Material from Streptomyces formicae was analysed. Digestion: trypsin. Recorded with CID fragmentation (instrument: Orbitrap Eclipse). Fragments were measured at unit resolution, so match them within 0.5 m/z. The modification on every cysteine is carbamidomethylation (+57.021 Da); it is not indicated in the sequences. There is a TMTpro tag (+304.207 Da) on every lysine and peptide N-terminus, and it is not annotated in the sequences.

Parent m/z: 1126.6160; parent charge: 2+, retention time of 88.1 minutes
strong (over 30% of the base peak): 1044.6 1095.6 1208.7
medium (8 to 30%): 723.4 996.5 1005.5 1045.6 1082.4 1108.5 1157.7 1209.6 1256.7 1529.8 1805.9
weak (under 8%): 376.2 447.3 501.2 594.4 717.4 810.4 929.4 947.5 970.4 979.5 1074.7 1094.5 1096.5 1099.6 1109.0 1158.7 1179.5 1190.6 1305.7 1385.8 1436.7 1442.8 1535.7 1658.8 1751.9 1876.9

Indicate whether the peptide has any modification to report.
The answer is no.

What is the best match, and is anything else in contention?
- AAFESGEVLPPYGISIAAR | confident, 99%

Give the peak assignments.
376.2: b1 | 447.3: b2 | 594.4: b3 | 723.4: b4 | 810.4: b5 | 929.4: y9-H2O | 947.5: y9 | 979.5: b7-NH3 | 996.5: b7 | 1044.6: y10 | 1045.6: y10 isotope | 1095.6: b8 | 1096.5: b8 isotope | 1157.7: y11 | 1158.7: y11 isotope | 1190.6: b9-H2O | 1208.7: b9 | 1209.6: b9 isotope | 1256.7: y12 | 1305.7: b10 | 1385.8: y13 | 1442.8: y14 | 1529.8: y15 | 1658.8: y16 | 1805.9: y17 | 1876.9: y18

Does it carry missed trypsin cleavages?
None.

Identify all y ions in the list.
y9, y10, y11, y12, y13, y14, y15, y16, y17 and y18.

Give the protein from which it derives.
NAD(+) diphosphatase (nudC, A0ABY3WL10), residues 285 to 303; number of other genes with the same peptide: 1.